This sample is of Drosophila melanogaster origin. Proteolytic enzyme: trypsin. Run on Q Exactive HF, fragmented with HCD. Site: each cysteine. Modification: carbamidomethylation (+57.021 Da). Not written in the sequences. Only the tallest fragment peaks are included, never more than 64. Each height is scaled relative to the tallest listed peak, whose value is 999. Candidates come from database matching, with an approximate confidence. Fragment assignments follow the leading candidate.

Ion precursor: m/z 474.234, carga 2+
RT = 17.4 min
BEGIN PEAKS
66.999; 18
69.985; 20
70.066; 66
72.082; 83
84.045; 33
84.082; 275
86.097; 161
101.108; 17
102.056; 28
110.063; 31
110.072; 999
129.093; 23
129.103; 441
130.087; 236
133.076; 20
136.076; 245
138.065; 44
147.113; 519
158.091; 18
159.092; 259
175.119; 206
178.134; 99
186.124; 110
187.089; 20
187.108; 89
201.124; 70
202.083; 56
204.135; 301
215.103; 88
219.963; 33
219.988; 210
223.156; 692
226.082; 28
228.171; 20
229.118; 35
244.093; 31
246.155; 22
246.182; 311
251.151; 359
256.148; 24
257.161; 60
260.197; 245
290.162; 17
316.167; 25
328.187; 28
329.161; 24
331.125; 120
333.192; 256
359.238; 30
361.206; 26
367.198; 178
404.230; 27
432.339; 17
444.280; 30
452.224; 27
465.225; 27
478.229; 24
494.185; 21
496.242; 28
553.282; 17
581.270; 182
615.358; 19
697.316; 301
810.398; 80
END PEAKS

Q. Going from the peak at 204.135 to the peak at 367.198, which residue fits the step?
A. Gap 163.063: tyrosine (Y), residue mass 163.063.

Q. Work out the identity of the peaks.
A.
immonium E-H2O 84.045
immonium K-NH3 84.082
immonium L/I 86.097
immonium K 101.108
immonium E 102.056
immonium H 110.072
y1-H2O+ 129.103
y1-NH3+ 130.087
immonium Y 136.076
y1+ 147.113
y2-H2O+ 186.124
y2-NH3+ 187.108
internal-IS 201.124
internal-SN 202.083
y2+ 204.135
a2+ 223.156
internal-NE-H2O 226.082
internal-NE 244.093
b2+ 251.151
internal-SNE 331.125
y3+ 367.198
b4+ 452.224
prec-H2O++ 465.225
y4-H2O+ 478.229
y4+ 496.242
b5+ 581.270
y6+ 697.316
y7+ 810.398

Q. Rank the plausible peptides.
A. HISNEYGK - 99%

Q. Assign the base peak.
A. What appears at m/z 110.072 is immonium H, namely the immonium ion of histidine.